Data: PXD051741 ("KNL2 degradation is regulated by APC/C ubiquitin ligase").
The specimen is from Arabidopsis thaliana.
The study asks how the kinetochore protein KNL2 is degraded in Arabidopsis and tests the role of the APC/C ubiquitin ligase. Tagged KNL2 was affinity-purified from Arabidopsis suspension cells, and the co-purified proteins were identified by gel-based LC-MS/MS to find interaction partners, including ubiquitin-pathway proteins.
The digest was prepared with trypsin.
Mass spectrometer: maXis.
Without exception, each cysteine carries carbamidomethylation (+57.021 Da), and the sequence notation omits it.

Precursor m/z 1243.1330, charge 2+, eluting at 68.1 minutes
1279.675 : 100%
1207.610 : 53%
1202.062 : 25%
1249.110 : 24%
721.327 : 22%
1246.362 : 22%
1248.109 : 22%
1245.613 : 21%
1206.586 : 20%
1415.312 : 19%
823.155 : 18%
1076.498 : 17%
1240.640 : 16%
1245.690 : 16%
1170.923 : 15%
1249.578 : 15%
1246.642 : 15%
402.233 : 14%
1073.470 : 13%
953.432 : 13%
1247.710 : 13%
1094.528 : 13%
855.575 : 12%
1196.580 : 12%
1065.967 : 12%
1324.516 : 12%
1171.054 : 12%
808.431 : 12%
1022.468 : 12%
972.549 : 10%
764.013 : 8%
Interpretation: LSNYAASSVEALPNFLQVEAFSK
Estimated confidence: tentative, 60%
Measured neutral mass: 2484.251 Da
Fragment annotation: y7 = 808.431; b10 = 1022.468; b11-NH3 = 1076.498; b12 = 1206.586; y11 = 1279.675